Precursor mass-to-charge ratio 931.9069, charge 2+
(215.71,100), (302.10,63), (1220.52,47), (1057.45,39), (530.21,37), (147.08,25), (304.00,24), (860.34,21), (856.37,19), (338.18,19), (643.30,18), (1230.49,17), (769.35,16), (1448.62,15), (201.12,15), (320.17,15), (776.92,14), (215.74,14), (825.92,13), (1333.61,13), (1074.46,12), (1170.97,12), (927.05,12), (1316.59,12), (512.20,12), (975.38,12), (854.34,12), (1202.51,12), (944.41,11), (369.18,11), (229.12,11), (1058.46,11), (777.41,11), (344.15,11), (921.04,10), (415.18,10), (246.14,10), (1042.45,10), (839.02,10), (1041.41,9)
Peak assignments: y(1) +Q 147.08 | y(2) +V 246.14 | y(7) 769.35 | y(8) +S 856.37 | y(10) +NS 1057.45 | y(11) +Y 1220.52 | y(12) +L 1333.61 | y(13) +D 1448.62 | b(3) +ADD 302.10 | b(4) +L 415.18 | b(5) +D 530.21 | b(6) +L 643.30 | y(2)-NH3 229.12 | y(3)-NH3 344.15 | y(11)-H2O 1202.51 | y(12)-NH3 1316.59 | b(5)-H2O 512.20
Rank 1: ADDLDLYNSSGDHVDVQ (0.99)
Formula: C77H115N21O33 | Theoretical neutral mass: 1861.7966 Da | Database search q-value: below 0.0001 | Protein match: Scavenger receptor cysteine-rich type 1 protein M130 (CD163, A0AAF6Z6S5) | Position in protein: 1046-1062 | Species: Bos taurus | Order not fixed by the main ion series: A1-D3, N8-S9, G11-D15

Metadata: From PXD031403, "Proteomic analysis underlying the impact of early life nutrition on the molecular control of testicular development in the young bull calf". The sample was obtained from Bos taurus. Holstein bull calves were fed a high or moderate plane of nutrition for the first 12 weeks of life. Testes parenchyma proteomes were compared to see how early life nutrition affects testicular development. Sample conditions: material: testes parenchyma. Peptides were generated by digestion with trypsin. Spectra were acquired by HCD fragmentation; the instrument was Q Exactive.